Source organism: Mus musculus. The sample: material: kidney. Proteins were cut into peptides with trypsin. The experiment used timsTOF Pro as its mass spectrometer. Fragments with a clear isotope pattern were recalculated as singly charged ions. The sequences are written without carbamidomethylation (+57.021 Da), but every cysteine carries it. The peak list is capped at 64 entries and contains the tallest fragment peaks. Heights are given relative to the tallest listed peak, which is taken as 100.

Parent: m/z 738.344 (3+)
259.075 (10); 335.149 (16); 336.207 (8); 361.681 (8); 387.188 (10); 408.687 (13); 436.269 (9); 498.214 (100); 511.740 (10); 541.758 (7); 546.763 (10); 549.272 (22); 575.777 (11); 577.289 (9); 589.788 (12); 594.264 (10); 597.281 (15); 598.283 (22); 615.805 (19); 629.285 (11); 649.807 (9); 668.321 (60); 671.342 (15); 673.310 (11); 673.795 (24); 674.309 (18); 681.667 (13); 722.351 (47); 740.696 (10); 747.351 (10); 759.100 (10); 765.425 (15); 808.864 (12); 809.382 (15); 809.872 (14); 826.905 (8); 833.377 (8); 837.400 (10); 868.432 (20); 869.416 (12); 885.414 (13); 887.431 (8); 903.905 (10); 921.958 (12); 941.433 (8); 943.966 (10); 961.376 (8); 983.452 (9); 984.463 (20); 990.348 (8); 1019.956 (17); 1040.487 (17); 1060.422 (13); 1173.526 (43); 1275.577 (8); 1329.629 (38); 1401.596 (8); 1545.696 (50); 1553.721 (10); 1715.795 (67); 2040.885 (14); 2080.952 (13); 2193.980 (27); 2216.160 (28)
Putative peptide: VVHAFDM(+15.99)EDLGDK(+72.02)AVYCR (prob. 0.90)
Theoretical neutral mass: 2211.9929 Da
Bonds covered: 12 of 17
From protein: CDGSH iron-sulfur domain-containing protein 1 (Cisd1, Q91WS0)
Neutral mass: 2212.010 Da
Matched peaks: y2 (335.149), y3 (498.214), y4 (597.281), y5 (668.321), y6 (868.432), y7 (983.452), y8 (1040.487), y9++ (577.289), y14++ (903.905), b3 (336.207), b7++ (408.687), b9 (1060.422), b10 (1173.526), b13 (1545.696), b14++ (808.864), b15 (1715.795), b17++ (1019.956), y8-H2O++ (511.740), internal DK(+72.02)A (387.188)